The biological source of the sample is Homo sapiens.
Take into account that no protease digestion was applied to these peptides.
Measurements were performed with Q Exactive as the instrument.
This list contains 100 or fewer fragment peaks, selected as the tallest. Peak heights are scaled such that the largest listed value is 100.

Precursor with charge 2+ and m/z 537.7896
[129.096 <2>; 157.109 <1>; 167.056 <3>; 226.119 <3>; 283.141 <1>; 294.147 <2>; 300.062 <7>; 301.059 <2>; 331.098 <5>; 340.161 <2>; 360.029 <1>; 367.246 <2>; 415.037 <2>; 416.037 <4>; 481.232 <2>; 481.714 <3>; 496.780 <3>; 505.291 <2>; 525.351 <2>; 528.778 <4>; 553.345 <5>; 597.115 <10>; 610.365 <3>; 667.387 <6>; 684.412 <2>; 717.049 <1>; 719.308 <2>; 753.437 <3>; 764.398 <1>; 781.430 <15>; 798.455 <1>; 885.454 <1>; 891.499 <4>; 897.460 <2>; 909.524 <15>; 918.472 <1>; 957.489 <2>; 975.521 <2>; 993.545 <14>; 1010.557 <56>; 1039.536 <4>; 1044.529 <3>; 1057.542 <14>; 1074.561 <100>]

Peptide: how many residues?
10 residues.

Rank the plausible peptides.
RPISVGGNKM[+15.9949] (confidence 99%)

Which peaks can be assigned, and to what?
909.524 (b(9)+); 781.430 (b(8)+); 667.387 (b(7)+); 553.345 (b(5)+); 528.778 (p-H2O++); 610.365 (b(6)+); 753.437 (a(8)+); 367.246 (b(3)+); 525.351 (a(5)+); 294.147 (y(2)+); 764.398 (b(8)-NH3+); 918.472 (y(9)+)

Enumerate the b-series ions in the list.
b3, b5, b6, b7, b8 and b9.